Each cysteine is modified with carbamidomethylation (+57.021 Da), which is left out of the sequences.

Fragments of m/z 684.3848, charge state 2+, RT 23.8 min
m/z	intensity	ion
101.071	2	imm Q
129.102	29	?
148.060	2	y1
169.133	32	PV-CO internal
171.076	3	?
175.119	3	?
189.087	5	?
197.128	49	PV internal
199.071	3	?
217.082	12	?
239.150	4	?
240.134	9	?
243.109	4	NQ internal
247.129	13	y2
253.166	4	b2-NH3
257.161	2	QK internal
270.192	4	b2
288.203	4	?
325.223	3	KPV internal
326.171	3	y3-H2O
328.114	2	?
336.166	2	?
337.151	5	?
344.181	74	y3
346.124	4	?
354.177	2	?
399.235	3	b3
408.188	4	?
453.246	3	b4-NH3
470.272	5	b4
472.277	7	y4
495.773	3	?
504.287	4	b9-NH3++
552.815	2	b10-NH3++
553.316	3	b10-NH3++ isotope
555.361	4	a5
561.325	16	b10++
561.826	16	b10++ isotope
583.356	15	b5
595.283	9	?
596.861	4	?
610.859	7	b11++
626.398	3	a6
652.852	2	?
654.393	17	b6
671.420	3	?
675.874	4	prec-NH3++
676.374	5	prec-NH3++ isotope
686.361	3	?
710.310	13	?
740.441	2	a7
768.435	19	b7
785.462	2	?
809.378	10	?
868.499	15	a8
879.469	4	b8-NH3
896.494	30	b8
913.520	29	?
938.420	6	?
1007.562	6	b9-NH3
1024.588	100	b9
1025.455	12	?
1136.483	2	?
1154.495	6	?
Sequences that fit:
1. LREALANQKPVE	confident, 99%
PTMs: none
Formula: C59H102N18O19
Calculated monoisotopic mass: 1366.7569 Da
Explained intensity: 71%
Bond coverage: 10 of 11
Cleavage: one end was not made by the enzyme

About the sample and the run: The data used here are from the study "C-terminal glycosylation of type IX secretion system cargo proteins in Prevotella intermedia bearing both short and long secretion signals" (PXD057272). Sample from Prevotella intermedia ATCC 25611 = DSM 20706. Experimental condition: strain: ATCC 25611; medium: brain-heart infusion and tryptic soy broth with hemin, vitamin K and cysteine; time: 24 h growth. Cleavage enzyme: trypsin. The spectra were recorded on Orbitrap Fusion Lumos.